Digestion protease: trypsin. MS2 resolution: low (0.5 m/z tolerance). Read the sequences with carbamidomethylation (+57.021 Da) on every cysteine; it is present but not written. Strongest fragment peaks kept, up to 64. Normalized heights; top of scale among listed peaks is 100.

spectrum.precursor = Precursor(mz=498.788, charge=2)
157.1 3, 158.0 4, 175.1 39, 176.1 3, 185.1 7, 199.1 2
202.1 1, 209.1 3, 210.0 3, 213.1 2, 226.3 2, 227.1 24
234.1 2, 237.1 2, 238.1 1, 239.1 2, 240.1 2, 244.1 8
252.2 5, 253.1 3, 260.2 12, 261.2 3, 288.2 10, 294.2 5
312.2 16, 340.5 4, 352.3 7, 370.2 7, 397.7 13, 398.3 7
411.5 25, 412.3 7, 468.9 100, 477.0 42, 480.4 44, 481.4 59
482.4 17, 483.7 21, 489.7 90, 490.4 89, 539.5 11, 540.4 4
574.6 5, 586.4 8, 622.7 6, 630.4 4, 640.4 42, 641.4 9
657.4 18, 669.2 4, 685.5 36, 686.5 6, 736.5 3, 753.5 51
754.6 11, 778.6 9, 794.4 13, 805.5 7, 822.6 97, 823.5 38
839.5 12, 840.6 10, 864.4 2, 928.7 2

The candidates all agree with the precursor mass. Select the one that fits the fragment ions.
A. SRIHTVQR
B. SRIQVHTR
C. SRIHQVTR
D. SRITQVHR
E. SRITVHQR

D, namely SRITQVHR. b and y ions matched: 7 for A, 6 for B, 8 for C, 10 for D and 7 for E.

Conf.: 99%
Explained peaks: 157.1 is y1-H2O+; 175.1 is y1+; 226.3 is b2-H2O+; 227.1 is b2-NH3+; 244.1 is b2+; 312.2 is y2+; 489.7 is precursor-H2O++; 539.5 is y4+; 540.4 is y4+ M+1; 586.4 is b5+; 640.4 is y5+; 641.4 is y5+ M+1; 685.5 is b6+; 686.5 is b6+ M+1; 736.5 is y6-NH3+; 753.5 is y6+; 754.6 is y6+ M+1; 805.5 is b7-NH3+; 822.6 is b7+; 823.5 is b7+ M+1